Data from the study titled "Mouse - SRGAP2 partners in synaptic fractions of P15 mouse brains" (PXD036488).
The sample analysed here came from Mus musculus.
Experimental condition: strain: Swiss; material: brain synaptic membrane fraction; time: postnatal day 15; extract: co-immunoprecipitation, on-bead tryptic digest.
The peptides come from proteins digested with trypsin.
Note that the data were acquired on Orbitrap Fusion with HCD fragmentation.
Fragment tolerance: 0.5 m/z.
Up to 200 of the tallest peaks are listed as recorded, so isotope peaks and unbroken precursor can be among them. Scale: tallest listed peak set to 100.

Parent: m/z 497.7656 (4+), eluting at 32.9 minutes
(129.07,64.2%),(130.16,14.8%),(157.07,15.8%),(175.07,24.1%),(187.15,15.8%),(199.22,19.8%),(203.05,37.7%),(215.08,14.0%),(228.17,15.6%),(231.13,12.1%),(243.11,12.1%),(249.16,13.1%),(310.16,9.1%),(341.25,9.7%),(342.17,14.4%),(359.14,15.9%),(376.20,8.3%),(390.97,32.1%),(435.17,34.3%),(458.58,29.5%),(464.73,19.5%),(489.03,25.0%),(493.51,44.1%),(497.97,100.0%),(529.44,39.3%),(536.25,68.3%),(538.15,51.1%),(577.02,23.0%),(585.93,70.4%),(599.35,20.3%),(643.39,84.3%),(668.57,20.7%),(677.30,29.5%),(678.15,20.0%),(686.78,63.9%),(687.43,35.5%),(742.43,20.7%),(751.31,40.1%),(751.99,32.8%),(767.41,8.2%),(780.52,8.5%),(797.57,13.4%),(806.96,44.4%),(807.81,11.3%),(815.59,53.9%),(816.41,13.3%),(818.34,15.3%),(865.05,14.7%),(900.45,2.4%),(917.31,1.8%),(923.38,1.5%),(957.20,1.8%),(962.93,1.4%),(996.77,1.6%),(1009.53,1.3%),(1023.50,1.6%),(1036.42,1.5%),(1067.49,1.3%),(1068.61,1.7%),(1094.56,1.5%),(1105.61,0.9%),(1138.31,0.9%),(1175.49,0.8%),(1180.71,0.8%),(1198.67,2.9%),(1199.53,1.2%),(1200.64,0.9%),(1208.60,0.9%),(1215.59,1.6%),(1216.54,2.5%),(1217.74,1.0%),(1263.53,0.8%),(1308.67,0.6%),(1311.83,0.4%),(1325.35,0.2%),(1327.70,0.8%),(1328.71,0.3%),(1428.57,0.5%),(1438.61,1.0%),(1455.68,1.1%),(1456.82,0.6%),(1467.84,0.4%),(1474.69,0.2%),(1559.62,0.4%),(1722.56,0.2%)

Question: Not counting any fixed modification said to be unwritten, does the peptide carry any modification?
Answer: The answer is no.

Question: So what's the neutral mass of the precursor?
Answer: (m/z − 1.00728) × 4 = 1987.033 Da.

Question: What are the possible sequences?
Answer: KMVQESDLERHVTFLR
Confidence in the match: almost certain

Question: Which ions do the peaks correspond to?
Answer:
  157.07 y1-H2O+
  175.07 y1+
  243.11 b2-NH3+
  341.25 b3-H2O+
  342.17 b3-NH3+
  359.14 b3+
  390.97 y9+++
  435.17 y3+
  458.58 y11+++
  464.73 y7++
  493.51 prec-H2O++++
  529.44 y8++
  536.25 y4+
  577.02 y14+++ or y9-H2O++
  585.93 y9++
  599.35 b5-NH3+ or b15-H2O+++
  643.39 y10++
  668.57 b11-H2O++
  677.30 b11++
  686.78 y11++
  742.43 y12-H2O++
  751.31 y12++
  815.59 y13++
  818.34 b7+
  865.05 y14++
  1198.67 b10-H2O+
  1199.53 b10-H2O+ iso1
  1216.54 b10+

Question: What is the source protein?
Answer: Alpha-1,3/1,6-mannosyltransferase ALG2 (Alg2, Q9DBE8), residues 286 to 301.

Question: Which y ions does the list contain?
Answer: y1, y3, y4, y7, y8, y9, y10, y11, y12, y13 and y14.

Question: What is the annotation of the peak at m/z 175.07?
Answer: m/z 175.07 is y1+: the last residue (R), charge 1+.

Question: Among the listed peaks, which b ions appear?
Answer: b3, b7, b10 and b11.